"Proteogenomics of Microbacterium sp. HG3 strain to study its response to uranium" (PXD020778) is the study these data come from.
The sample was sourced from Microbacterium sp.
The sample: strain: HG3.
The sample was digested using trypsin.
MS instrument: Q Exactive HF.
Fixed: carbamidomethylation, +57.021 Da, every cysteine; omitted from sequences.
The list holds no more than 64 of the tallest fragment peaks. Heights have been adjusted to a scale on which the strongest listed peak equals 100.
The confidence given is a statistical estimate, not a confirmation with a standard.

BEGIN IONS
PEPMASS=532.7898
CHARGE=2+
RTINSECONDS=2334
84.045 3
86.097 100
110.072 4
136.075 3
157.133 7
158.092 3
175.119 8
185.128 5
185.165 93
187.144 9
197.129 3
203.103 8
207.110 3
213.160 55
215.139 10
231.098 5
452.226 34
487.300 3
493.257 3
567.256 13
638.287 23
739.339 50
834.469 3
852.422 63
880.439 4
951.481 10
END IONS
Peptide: LVITADGGYR
How sure: almost certain, 99%
Elemental formula: C47H77N13O15
Theoretical neutral mass: 1063.5662 Da
Precursor error: -1.1 ppm
Cleavages seen: 6 of 9
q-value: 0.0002
Residues the ladder does not order: L1-V2, G7-Y9
Explained peaks: 86.097 (imm(L/I)), 136.075 (imm(Y)), 158.092 (y1-NH3+), 175.119 (y1+), 185.165 (a2+), 187.144 (internal IT-CO), 197.129 (internal IT-H2O), 213.160 (b2+), 215.139 (internal IT), 452.226 (y4+), 567.256 (y5+), 638.287 (y6+), 739.339 (y7+), 852.422 (y8+)